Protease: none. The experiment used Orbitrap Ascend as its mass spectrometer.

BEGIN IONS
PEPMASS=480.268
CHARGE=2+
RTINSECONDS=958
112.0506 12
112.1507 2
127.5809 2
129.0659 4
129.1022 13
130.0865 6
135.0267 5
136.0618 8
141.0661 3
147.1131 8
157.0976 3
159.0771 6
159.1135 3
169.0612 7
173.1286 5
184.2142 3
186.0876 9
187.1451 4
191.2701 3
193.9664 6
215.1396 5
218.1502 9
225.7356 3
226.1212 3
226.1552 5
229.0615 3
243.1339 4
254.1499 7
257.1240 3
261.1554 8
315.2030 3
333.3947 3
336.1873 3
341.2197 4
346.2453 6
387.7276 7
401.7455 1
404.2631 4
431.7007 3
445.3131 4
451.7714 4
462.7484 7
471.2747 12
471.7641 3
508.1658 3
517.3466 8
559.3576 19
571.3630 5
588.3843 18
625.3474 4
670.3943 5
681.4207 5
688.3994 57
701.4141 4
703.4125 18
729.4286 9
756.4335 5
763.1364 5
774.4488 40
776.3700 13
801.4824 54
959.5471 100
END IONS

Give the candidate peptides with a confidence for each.
GQADALTRK
Estimated probability: 99%

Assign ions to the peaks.
y1 = 147.1131, y3 = 404.2631, y4 = 517.3466, y5 = 588.3843, y6 = 703.4125, y7 = 774.4488, y7(2+) = 387.7276, b2 = 186.0876, b3 = 257.1240, y1-H2O = 129.1022, y1-NH3 = 130.0865, y5-NH3 = 571.3630, y7-H2O = 756.4335, b2-NH3 = 169.0612

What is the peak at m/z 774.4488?
m/z 774.4488 represents y7, namely the last 7 residues (ADALTRK), charge 1+.